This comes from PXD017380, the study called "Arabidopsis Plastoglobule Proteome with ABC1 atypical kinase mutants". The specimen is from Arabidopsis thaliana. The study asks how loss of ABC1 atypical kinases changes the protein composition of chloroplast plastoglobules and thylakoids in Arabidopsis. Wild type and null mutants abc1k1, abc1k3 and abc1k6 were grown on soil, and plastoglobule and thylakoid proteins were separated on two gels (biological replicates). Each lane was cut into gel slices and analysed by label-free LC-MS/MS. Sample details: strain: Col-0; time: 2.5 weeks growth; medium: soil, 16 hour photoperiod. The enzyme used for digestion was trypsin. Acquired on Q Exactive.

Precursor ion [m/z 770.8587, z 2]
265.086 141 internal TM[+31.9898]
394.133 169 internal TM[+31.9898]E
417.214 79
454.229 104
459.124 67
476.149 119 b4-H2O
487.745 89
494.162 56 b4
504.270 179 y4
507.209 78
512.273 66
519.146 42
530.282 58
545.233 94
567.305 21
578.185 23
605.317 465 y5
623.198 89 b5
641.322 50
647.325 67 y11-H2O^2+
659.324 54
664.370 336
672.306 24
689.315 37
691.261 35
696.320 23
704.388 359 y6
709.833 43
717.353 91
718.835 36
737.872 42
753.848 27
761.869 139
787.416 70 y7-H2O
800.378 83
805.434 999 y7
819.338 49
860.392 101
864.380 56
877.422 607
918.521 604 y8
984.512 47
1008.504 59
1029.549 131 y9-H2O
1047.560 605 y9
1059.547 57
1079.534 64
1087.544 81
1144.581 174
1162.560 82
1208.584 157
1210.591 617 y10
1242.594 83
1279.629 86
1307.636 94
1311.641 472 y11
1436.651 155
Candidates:
1) NDTM[+31.9898]ELTVTDIEK | strong, 90%
Modified residues: dioxidation on M4; Bonds covered: 8 of 12; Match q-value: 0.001